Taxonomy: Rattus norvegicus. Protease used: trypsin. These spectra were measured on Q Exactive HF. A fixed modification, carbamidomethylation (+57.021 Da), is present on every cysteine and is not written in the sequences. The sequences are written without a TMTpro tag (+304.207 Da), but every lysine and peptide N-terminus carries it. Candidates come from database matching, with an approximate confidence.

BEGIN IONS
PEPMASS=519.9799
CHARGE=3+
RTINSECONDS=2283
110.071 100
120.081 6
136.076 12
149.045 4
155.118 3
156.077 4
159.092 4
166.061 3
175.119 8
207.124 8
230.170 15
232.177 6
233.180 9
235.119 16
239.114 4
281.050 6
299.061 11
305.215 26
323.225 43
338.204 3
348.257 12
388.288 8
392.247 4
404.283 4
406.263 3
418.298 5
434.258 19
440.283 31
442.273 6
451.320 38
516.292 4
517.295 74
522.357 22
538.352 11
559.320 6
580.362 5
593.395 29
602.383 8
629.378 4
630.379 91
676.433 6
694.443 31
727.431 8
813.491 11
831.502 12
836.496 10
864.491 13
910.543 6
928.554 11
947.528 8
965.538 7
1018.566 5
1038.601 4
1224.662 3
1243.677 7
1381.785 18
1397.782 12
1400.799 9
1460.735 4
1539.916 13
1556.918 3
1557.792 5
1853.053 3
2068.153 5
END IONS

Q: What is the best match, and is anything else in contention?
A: PDLPHTAAK (confidence 99%)

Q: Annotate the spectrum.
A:
110.07 imm. H
207.12 int. PH-CO
235.12 int. PH
239.11 int. HT
305.22 intact tag
451.32 y1
517.30 b2
522.36 y2
593.40 y3
602.38 a3
630.38 b3
676.43 y4-H2O
694.44 y4
727.43 b4
813.49 y5-H2O
831.50 y5
836.50 a5
864.49 b5
910.54 y6-H2O
928.55 y6
947.53 b6-H2O
965.54 b6
1018.57 b7-H2O

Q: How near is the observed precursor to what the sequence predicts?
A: The calculated m/z equals 519.9797; accordingly, the error equals +0.4 ppm.